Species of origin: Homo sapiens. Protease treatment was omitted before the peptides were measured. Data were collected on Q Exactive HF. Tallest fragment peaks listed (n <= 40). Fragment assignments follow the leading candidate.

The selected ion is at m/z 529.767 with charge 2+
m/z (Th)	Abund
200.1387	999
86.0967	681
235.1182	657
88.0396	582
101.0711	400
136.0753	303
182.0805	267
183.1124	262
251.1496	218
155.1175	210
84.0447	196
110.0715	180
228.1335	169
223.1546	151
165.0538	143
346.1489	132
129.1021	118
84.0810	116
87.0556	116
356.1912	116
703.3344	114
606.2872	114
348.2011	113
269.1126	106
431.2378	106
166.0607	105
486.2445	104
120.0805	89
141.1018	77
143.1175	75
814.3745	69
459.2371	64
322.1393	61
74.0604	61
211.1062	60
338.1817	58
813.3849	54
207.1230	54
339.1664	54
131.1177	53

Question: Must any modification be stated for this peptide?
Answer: None.

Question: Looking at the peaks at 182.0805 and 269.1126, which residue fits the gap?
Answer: Between the peaks lies a gap of 87.0321, matching serine (S), for which the residue mass is 87.0320.

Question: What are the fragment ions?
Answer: 182.0805 (y1), 269.1126 (y2), 606.2872 (y5), 703.3344 (y6), 228.1335 (b2), 356.1912 (b3), 813.3849 (y7-H2O), 814.3745 (y7-NH3), 211.1062 (b2-NH3), 338.1817 (b3-H2O), 339.1664 (b3-NH3), 87.0556 (a1), 200.1387 (a2), 207.1230 (PH-CO internal), 223.1546 (HI-CO internal), 235.1182 (PH internal), 251.1496 (HI internal), 348.2011 (PHI internal), 84.0447 (immonium Q-NH3), 86.0967 (immonium L/I), 101.0711 (immonium Q), 110.0715 (immonium H), 136.0753 (immonium Y)

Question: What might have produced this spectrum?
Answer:
1. NLQPHISSY (confidence 0.99)